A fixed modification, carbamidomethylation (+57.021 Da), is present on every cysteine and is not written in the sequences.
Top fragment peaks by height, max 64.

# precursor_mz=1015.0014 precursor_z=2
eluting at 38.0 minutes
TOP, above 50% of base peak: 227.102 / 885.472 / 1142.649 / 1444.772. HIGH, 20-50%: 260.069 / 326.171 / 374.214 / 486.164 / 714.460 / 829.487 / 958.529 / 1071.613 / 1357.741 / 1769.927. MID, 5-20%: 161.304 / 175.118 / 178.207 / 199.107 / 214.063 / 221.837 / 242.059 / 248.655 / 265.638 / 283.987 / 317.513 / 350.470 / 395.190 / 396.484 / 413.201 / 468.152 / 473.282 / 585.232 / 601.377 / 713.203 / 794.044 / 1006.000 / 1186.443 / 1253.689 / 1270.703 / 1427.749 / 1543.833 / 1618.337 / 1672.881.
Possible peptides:
- [+42.0106]-GCPEVSSQALEDLKVQAR	80%
Measured neutral mass: 2027.988 Da
Peak labels: 175.118 y1, 199.107 internal PE-CO, 227.102 internal PE, 242.059 b2-H2O, 260.069 b2, 326.171 internal PEV, 374.214 y3, 413.201 internal PEVS, 468.152 b4-H2O, 473.282 y4, 486.164 b4, 585.232 b5, 601.377 y5, 714.460 y6, 829.487 y7, 885.472 y16²⁺, 958.529 y8, 1006.000 prec-H2O²⁺, 1071.613 y9, 1142.649 y10, 1253.689 y11-NH3, 1270.703 y11, 1357.741 y12, 1427.749 y13-NH3, 1444.772 y13, 1543.833 y14, 1672.881 y15, 1769.927 y16

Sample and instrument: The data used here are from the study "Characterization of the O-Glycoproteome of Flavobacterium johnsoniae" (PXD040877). Organism: Flavobacterium johnsoniae UW101. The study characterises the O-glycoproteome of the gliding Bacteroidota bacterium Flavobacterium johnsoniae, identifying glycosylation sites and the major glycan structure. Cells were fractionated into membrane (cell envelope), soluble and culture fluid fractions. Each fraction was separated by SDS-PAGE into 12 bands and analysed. Conditions of this sample: strain: UW101; extract: SDS-PAGE gel bands, trypsin digest. The digestion used trypsin. Data were collected on Orbitrap Fusion Lumos.